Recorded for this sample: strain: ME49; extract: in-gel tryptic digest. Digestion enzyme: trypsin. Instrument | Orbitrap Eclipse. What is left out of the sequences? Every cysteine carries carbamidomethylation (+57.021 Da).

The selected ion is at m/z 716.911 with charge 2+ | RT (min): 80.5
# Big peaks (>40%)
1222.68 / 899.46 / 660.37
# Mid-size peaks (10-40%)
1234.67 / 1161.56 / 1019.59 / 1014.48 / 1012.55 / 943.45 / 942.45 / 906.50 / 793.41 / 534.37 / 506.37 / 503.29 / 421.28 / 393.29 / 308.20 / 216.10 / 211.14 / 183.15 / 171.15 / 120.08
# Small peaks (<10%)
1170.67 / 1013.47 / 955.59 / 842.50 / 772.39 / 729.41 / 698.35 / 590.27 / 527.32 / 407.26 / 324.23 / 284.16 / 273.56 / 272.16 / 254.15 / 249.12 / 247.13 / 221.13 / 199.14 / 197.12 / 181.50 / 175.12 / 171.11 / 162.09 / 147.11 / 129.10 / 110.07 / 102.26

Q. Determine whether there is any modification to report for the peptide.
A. Nope.

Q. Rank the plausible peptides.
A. LPPLLPSPDAGLSR (almost certain)

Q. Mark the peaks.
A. {"y1": 175.12, "y5": 503.29, "y9": 899.46, "y10": 1012.55, "y12": 1222.68, "y13^2": 660.37, "b2": 211.14, "b3": 308.20, "b4": 421.28, "b5": 534.37, "y7-17": 698.35, "a2": 183.15, "a4": 393.29, "a5": 506.37, "int GL": 171.11}
Further peaks fit a co-eluting peptide: VVSQLLTLM[+15.9949]DGLK, charge 2, m/z 716.91; its peaks: y1 147.11, b2 199.14, b5 527.32, y7 793.41, y9 1019.59, y11 1234.67